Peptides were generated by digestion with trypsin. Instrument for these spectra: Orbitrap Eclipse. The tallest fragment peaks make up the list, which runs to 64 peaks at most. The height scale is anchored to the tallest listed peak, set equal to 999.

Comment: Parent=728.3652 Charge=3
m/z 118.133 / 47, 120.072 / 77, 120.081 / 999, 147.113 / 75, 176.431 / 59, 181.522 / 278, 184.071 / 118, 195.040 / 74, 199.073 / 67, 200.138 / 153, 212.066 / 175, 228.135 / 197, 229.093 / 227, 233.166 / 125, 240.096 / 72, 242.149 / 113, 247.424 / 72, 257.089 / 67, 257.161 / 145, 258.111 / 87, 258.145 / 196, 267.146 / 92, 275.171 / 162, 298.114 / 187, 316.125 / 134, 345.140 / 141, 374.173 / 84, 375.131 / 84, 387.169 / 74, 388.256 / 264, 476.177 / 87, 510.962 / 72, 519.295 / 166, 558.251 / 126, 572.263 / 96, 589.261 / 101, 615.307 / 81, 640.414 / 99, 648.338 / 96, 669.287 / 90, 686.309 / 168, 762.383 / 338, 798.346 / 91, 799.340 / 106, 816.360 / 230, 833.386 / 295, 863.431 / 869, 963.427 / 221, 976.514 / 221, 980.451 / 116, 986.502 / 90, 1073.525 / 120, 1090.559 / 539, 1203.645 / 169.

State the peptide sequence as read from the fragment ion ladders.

For the precursor at m/z 728.3652 in charge state 3+, the neutral mass is 2182.074 Da.

y ladder, starting at 19.018 for water plus a proton, read from the C-terminus:
y1 147.113: +128.095 = K
y2 275.171: +128.058 = Q
y3 388.256: +113.085 = L/I
y4 519.295: +131.039 = M
y5 648.338: +129.043 = E
y6 762.383: +114.045 = N
y7 863.431: +101.048 = T
y8 976.514: +113.083 = L/I
y9 1090.559: +114.045 = N
y10 1203.645: +113.086 = L/I
Gap from the last y ion to MH+: 979.44 = an unassigned stretch

b series read N-terminus first; origin at a proton (1.007):
b2 229.093: +228.086 = a gap, perhaps M + P, or N + N
b3 316.125: +87.032 = S
b5 558.251: +242.126 = a gap, perhaps E + L/I, or K + N
b6 686.309: +128.058 = Q
b7 833.386: +147.077 = F
b8 980.451: +147.065 = F

Sequence with mass gaps: [228.086]S[242.126]QFFLNLTNEMLQK. I and L are not distinguished.

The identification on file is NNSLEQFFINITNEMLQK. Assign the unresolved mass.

228.086 = NN (calculated 228.086)
242.126 = LE (calculated 242.127)
Total: 2182.073 Da calculated, 2182.074 Da from the precursor.

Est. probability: 0.99
Assigned peaks:
120.081	immonium F
147.113	y1
200.138	int IN-CO
212.066	b2-NH3
228.135	int IN
229.093	b2
240.096	int EQ-H2O
242.149	int LQ
257.161	y2-H2O
258.111	int EQ
258.145	y2-NH3
275.171	y2
298.114	b3-H2O
316.125	b3
345.140	int TNE
374.173	int EML
375.131	int NEM
388.256	y3
519.295	y4
558.251	b5
648.338	y5
669.287	b6-NH3
686.309	b6
762.383	y6
816.360	b7-NH3
833.386	b7
863.431	y7
963.427	b8-NH3
976.514	y8
980.451	b8
1073.525	y9-NH3
1090.559	y9
1203.645	y10